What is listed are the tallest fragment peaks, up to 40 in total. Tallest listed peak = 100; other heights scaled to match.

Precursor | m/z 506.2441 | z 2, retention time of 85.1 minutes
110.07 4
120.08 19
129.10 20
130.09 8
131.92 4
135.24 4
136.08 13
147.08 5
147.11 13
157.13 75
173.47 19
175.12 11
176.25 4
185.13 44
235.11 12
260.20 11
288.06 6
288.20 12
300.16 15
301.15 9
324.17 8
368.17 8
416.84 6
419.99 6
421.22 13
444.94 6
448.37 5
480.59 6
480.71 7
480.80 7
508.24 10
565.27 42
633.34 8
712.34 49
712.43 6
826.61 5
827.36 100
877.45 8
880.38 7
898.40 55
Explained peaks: [(147.11, "y1 +K"), (260.20, "y2 +L"), (421.22, "y3 +C(cm)"), (508.24, "y4 +S"), (565.27, "y5 +G"), (712.34, "y6 +F"), (827.36, "y7 +D"), (898.40, "y8 +A"), (185.13, "b2 +LA"), (300.16, "b3 +D"), (129.10, "y1-H2O"), (130.09, "y1-NH3"), (880.38, "y8-H2O"), (157.13, "a2"), (120.08, "immonium F")]
Potential peptides:
1. LADFGSC(cm)LK - very high
Precursor error: -0.6 ppm; Share of listed intensity explained: 72%; Cleavages seen: 8 of 8; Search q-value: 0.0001; Measured neutral mass: 1010.474 Da; Residues whose order the peaks leave open: none

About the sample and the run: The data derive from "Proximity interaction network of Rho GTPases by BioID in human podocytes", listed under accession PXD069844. Biological source: Homo sapiens. Recorded for this sample: material: immortalized podocytes, streptavidin pulldown; treatment: BioID bait Rac1; genotype: nucleotide-free mutant. Protein cleavage by trypsin. The experiment used Orbitrap Fusion as its mass spectrometer.